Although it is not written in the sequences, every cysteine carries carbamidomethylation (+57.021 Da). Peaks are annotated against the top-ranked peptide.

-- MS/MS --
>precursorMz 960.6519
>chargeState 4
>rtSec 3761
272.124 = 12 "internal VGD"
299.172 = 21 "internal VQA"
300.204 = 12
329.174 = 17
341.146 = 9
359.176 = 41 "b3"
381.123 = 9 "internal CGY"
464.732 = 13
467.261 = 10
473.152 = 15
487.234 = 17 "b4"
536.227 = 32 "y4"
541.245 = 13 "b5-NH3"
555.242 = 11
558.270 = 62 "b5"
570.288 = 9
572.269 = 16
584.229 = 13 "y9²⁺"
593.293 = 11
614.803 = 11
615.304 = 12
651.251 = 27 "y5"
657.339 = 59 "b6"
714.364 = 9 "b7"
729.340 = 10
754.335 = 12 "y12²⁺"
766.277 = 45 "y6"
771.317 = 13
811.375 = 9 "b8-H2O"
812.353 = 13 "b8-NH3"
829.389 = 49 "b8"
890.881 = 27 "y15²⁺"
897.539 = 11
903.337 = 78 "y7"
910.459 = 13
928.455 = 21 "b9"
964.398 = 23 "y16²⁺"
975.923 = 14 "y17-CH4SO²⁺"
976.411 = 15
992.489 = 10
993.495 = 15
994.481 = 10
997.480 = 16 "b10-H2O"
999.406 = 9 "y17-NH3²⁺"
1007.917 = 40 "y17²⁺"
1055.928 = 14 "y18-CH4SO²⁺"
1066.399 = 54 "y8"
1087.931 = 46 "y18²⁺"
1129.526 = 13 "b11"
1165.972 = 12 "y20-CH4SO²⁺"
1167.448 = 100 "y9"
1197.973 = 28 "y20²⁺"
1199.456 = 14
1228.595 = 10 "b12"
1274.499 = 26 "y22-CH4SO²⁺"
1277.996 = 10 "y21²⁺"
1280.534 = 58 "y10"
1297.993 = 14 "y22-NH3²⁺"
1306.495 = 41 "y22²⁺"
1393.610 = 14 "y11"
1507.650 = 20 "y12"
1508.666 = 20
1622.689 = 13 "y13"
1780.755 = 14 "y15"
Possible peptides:
1) CVVQAVGDVSNVGCGYCSM(+15.99)GTDNIITYHDDCNSR (confident, 99%)
Mods: oxidation on M19 | Monoisotopic mass: 3838.5750 Da | Cleavages seen: 25 of 33 | Neutral mass: 3838.578 Da | Residues the ladder does not order: C1-V3, S10-N11, G15-Y16, G20-T21, C31-R34

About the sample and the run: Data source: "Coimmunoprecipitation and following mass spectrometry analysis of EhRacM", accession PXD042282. Organism of origin: Entamoeba histolytica HM-1:IMSS. Sample conditions: strain: HM-1:IMSS; material: trophozoites; genotype: empty vector (pEhEx-HA mock); treatment: DSP crosslinking; medium: BIS medium; extract: anti-HA co-immunoprecipitation eluate. Proteolytic enzyme: trypsin. Instrument: Orbitrap Fusion Lumos.